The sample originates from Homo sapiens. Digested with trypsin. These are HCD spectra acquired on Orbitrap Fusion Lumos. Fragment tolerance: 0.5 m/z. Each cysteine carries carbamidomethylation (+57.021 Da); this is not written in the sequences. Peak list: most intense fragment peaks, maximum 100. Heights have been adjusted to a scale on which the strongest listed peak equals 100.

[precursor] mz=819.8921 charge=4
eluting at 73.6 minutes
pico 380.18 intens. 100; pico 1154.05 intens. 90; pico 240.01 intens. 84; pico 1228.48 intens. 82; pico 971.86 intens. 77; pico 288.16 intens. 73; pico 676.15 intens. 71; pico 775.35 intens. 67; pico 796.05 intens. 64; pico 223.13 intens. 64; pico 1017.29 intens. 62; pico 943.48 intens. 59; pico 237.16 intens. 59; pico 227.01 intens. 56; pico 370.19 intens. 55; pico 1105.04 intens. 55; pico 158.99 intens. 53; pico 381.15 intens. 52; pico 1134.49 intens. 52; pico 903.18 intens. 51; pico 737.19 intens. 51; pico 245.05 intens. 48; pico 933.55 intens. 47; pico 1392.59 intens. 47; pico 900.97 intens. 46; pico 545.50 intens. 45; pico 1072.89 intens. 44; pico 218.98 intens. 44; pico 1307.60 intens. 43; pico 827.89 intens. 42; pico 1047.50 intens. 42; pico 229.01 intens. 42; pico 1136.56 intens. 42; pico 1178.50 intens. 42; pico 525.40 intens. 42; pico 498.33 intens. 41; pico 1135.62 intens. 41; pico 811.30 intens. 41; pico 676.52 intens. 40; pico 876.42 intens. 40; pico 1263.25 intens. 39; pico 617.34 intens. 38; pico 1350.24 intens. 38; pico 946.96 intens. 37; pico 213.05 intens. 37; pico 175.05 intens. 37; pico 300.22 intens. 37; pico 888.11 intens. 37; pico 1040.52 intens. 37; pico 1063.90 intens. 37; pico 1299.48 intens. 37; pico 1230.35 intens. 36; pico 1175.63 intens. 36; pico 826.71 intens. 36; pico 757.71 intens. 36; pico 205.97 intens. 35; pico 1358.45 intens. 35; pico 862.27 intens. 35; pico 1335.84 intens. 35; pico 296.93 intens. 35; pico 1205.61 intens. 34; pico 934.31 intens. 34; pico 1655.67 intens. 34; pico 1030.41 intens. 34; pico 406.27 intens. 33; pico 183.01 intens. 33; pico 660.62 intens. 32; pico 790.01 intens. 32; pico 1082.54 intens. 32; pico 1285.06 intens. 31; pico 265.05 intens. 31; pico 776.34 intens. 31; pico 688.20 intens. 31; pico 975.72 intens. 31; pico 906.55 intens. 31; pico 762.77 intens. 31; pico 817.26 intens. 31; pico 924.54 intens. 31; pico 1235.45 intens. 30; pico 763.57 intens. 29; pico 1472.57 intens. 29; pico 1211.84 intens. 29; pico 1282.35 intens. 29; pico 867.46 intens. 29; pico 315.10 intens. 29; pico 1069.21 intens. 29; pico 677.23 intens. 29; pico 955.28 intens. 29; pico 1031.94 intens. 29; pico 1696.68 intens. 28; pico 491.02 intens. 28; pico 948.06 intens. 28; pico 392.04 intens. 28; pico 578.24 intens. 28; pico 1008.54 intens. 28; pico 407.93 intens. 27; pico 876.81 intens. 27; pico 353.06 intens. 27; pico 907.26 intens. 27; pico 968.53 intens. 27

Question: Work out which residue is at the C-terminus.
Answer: R (arginine).

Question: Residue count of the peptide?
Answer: Peptide length = 29 residues.

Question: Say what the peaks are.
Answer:
175.05 y1 +R
288.16 y2 +L
676.15 y6
775.35 y7 +V
876.42 y8 +T
933.55 y9 +G
1047.50 y10 +N
1134.49 y11 +S
827.89 y15^2+
955.28 y17^2+ +RV
1040.52 y19^2+ +GL
1105.04 y20^2+ +E
1154.05 y21^2+ +V
1285.06 y23^2+ +DF
315.10 b3 +EQG
762.77 b13^2+
943.48 b16^2+ +VFD
1472.57 y26-H2O^2+
240.01 b2-H2O
876.81 y16^2+ or b15-H2O^2+
776.34 y7 13C
1135.62 y11 13C

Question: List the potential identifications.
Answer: EQGTYEDFVEGLRVFDKESNGTVMGAELR (prob. 0.99)

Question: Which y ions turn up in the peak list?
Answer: y1, y2, y6, y7, y8, y9, y10, y11, y15, y17, y19, y20, y21 and y23.

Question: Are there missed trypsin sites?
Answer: Cleavage did not occur after R13 and K17; the total is 2.

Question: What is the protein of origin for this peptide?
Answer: Myosin light chain 4 (MYL4, P12829), residues 128 to 156.